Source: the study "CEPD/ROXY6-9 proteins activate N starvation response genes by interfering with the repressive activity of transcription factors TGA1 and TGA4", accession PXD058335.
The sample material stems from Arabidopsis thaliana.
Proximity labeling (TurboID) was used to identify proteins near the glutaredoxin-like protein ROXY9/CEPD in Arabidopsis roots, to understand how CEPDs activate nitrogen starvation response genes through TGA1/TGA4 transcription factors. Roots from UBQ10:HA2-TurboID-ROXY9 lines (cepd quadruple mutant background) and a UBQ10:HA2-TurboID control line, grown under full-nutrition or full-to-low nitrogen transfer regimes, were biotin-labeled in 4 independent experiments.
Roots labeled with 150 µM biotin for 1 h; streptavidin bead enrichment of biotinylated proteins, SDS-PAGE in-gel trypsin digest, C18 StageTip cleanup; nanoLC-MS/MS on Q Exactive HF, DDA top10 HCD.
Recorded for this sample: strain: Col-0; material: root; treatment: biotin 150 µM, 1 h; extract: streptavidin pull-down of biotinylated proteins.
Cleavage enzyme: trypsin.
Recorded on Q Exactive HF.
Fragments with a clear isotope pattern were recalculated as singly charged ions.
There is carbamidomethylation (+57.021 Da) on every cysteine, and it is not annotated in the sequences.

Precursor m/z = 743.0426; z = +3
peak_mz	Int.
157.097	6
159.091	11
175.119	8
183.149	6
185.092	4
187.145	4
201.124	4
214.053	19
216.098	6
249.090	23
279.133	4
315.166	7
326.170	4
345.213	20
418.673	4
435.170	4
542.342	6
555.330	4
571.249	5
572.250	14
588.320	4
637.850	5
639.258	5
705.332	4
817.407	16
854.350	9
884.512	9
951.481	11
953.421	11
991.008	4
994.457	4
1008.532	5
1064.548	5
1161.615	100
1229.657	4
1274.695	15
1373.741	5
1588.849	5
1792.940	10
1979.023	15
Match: TM[Oxidation]WGFSQVLPIDTFKDPTK 99%
Modifications: oxidation on M2 | Elemental formula: C103H155N23O30S | Error: +1.3 ppm | Share of listed intensity explained: 66% | Protein: MATH domain-containing protein (At3g20370, A0A384KW99) | Protein's organism: Arabidopsis thaliana | Precursor neutral mass: 2226.106 Da
What each peak is: 159.09 [imm. W], 185.09 [b2-CH4SO], 216.10 [SQ internal], 249.09 [b2], 315.17 [SQV internal], 326.17 [PID internal], 345.21 [y3], 435.17 [b3], 637.85 [y11++], 639.26 [b5], 854.35 [b7], 951.48 [y8], 953.42 [b8], 1064.55 [y9], 1161.62 [y10], 1274.70 [y11], 1588.85 [y14], 1792.94 [y16], 1979.02 [y17]